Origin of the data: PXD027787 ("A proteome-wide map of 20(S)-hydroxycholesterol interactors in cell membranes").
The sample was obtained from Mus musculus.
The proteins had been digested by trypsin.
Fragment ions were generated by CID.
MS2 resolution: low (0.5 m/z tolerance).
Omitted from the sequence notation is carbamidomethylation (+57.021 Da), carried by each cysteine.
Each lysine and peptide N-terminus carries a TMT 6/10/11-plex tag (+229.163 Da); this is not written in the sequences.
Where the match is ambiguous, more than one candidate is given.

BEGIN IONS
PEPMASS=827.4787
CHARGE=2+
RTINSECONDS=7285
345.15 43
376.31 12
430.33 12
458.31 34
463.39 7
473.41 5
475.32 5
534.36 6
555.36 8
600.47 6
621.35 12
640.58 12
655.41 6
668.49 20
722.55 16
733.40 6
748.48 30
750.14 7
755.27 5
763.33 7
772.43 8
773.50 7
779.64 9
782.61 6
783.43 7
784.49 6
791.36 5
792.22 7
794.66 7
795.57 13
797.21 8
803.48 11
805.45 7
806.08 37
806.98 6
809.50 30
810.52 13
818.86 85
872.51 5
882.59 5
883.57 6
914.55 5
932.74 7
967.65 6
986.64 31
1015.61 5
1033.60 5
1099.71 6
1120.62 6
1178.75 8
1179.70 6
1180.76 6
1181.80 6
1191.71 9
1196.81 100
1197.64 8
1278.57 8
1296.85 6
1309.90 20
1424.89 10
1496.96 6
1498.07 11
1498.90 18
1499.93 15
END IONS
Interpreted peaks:
345.15,b1
376.31,y1
430.33,a2
458.31,b2
463.39,y2
534.36,y3
555.36,b3
621.35,y4
640.58,a4
655.41,y10^2
668.49,b4
722.55,y5
803.48,a5
805.45,y6-H2O
818.86,parent-H2O^2
914.55,b6-H2O
932.74,b6
986.64,y7
1015.61,b7-H2O
1033.60,b7
1099.71,y8
1120.62,b8
1178.75,y9-H2O
1191.71,b9
1196.81,y9
1197.64,y9 isotope
1278.57,b10
1309.90,y10
Sequences that fit:
1) DLPIYTTSASK, 99%
Modified residues: only the fixed ones
Molecular formula: C69[13C]8H126N14[15N]2O23
From protein: Palmitoyltransferase ZDHHC20 (Zdhhc20, Q5Y5T1)
Location: 113-123
Taxon: Mus musculus
Measured neutral mass: 1652.943 Da
Residues the ladder does not order: Y5-T6